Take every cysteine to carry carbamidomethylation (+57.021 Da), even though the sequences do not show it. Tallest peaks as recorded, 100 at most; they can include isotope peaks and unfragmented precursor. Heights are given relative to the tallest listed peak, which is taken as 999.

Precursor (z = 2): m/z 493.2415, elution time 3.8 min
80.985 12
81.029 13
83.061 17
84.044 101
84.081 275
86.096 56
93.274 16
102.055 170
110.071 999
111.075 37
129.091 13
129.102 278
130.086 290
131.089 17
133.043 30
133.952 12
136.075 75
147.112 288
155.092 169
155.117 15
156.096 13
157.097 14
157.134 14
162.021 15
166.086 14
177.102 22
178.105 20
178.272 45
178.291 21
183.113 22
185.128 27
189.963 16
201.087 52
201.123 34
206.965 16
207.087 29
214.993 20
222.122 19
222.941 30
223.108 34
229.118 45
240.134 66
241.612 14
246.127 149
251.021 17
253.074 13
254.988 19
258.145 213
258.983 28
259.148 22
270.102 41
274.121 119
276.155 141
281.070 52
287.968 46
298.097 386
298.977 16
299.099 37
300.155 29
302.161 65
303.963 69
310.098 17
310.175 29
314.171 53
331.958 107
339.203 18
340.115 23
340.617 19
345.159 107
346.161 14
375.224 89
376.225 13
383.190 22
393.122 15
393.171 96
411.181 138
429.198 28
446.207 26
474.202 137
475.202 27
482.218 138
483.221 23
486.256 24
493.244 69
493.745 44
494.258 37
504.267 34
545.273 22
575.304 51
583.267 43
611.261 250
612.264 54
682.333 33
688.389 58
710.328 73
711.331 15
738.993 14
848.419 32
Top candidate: HCIAEVEK [0.99]
Modifications: only the fixed ones | Chemical formula: C41H68N12O14S | Monoisotopic mass: 984.4699 Da | Error: -1.4 ppm | Explained intensity: 80% | Bonds covered: 7 of 7 | Source protein: Albumin (ALB, P02769) | Residues: 311-318 | Organism: Bos taurus | Observed mass: 984.468 Da | Residues the ladder does not order: none
Peak labels:
Imm-H: 110.07
b2: 298.10
y1-NH3: 130.09
y1: 147.11
y1-H2O: 129.10
Imm-K-NH3: 84.08
b5: 611.26
y2-H2O: 258.15
Imm-E: 102.06
int CI-CO: 246.13
y2: 276.16
b3: 411.18
b4: 482.22
int CIAE: 474.20
int CI: 274.12
int CIA: 345.16
Imm-E-H2O: 84.04
b3-H2O: 393.17
y3: 375.22
b6: 710.33
p++: 493.24
y6: 688.39
Imm-L/I: 86.10
b5 isotope: 612.26
int IAE: 314.17
int AE: 201.09
y5: 575.30
int EV: 229.12
p++ isotope: 493.75
a5: 583.27
a2: 270.10
b2 isotope: 299.10
Imm-H isotope: 111.08
int EV-CO: 201.12
y4: 504.27
a6: 682.33
y7: 848.42
Imm-C(cam): 133.04
int AEV: 300.16
int AEVE: 429.20
int IA: 185.13
int CIAE isotope: 475.20
y4-H2O: 486.26
b4 isotope: 483.22
y2-H2O isotope: 259.15
a3: 383.19
y1-NH3 isotope: 131.09
b6 isotope: 711.33
int CIA isotope: 346.16
b4++: 241.61
int IA-CO: 157.13
y3 isotope: 376.23

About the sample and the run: Source species: Homo sapiens. Sample conditions: material: conditioned medium; strain: follower subpopulation. Protein cleavage by trypsin. Data were collected with HCD fragmentation on Thermo Orbitrap Fusion Lumos Tribrid.